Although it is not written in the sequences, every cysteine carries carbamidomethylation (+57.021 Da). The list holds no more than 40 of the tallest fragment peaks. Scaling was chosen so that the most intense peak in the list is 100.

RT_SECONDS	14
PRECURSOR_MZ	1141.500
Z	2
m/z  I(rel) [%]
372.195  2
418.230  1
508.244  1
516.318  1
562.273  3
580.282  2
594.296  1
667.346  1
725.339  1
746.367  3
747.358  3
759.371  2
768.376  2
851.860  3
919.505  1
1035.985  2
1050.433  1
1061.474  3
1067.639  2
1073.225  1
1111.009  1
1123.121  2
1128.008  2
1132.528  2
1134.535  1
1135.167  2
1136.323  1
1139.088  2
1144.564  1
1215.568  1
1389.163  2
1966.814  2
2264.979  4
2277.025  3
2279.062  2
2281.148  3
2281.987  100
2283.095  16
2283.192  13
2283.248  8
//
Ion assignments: 508.244 is y4 | 562.273 is b5-H2O | 580.282 is b5 | 725.339 is b6-H2O | 746.367 is y6 | 851.860 is y13++ | 1061.474 is y8 | 1966.814 is y15 | 2281.987 is precursor
Peptide: ALMTYYFSDEWETHFDAR
How sure: good
PTMs: none
Chemical formula: C105H140N24O32S
Calculated monoisotopic mass: 2280.9786 Da
Backbone bonds with an ion: 5 of 17
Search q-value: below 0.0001
Organism: Chryseobacterium nematophagum
Precursor neutral mass: 2280.985 Da
Stretches of unproven order: A1-M3, T4-Y5, Y6-E10, W11-E12, T13-H14, F15-R18

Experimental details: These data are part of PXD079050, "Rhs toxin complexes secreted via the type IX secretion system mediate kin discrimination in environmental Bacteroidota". Sample species: Chryseobacterium nematophagum. Sample details: material: culture supernatant (secreted proteins); time: overnight culture; extract: TCA precipitation. Protein digestion was performed with trypsin. These spectra were measured on timsTOF HT.